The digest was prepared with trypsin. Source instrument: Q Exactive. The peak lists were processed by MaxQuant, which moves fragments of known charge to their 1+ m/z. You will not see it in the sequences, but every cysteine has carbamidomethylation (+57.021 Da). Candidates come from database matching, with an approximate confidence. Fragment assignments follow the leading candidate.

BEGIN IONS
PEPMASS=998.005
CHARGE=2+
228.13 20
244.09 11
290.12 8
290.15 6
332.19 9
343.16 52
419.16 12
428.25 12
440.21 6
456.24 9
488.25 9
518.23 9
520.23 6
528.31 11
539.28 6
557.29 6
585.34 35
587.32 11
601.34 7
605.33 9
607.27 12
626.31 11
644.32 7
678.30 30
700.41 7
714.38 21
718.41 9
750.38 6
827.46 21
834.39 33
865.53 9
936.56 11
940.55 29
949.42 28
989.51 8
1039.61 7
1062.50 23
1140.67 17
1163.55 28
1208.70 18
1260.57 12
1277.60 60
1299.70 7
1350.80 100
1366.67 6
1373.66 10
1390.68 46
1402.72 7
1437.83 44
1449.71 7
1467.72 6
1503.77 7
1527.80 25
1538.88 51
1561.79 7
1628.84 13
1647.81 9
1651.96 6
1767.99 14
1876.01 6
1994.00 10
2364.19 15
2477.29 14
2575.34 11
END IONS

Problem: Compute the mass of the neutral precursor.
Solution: Using (m/z − 1.00728) × 2, the mass is 1993.995 Da.

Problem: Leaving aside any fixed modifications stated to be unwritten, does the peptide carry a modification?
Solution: None.

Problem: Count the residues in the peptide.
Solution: Number of residues: 19.

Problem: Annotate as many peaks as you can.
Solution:
520.23 → y4
607.27 → y5 +S
678.30 → y6 +A
834.39 → y8 +GV
949.42 → y9 +D
1062.50 → y10 +L
1163.55 → y11 +T
1277.60 → y12 +N
1390.68 → y13 +L
1503.77 → y14 +L
1647.81 → y16 +SG
605.33 → b6
718.41 → b7 +L
1260.57 → y12-NH3
1373.66 → y13-NH3
587.32 → b6-H2O
700.41 → b7-H2O
1299.70 → b13-H2O
228.13 → GVA internal
343.16 → DGVA internal

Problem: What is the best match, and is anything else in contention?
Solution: VTFSGLLNTLDGVASSEER
Estimated probability: 0.99

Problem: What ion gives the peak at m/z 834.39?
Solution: You are looking at y8 at m/z 834.39, which corresponds to the last 8 residues (GVASSEER), charge 1+.

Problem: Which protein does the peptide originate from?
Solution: Mitochondrial chaperone BCS1 (NEMVEDRAFT_v1g190500, A7SJL1), residues 307 to 325.